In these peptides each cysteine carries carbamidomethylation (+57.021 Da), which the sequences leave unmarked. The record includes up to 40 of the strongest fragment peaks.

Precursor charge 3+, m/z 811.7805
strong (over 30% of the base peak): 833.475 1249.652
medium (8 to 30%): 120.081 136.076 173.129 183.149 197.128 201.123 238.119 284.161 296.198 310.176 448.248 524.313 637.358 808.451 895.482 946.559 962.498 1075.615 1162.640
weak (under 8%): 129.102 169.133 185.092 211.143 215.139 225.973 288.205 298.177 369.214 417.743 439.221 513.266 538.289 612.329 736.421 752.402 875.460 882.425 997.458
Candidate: ASPLSNTVTISLSSELPVVVEYK
Est. probability: 90%
Mods: none
Chemical formula: C109H181N25O37
Calculated monoisotopic mass: 2432.3050 Da
Cleavages seen: 11 of 22
Protein match: DNA sliding clamp PCNA (pcna, Q8H0Q1)
Position in protein: 218-240
Observed mass: 2432.320 Da
Residues whose order the peaks leave open: A1-L4, S5-L12, Y22-K23
Assignments: y2 +YK = 310.176; y3 +E = 439.221; y4 +V = 538.289; y5 +V = 637.358; y6 +V = 736.421; y7 +P = 833.475; y8 +L = 946.559; y9 +E = 1075.615; y10 +S = 1162.640; y11 +S = 1249.652; b4 = 369.214; y1-H2O = 129.102; b3-H2O = 238.119; b8-H2O = 752.402; int PV-CO = 169.133; int LS-CO = 173.129; int PL-CO = 183.149; int SP = 185.092; int PV = 197.128; int LS = 201.123; int PL = 211.143; int TI = 215.139; int PVV = 296.198; int SPL = 298.177; int PLSNT = 513.266; Y immonium = 136.076

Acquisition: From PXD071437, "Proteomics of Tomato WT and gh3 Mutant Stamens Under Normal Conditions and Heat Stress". Derived from Solanum lycopersicum. Experimental condition: strain: Micro-Tom; material: stamens from 10 mm floral buds. Digestion: trypsin. Spectra were acquired on Q Exactive.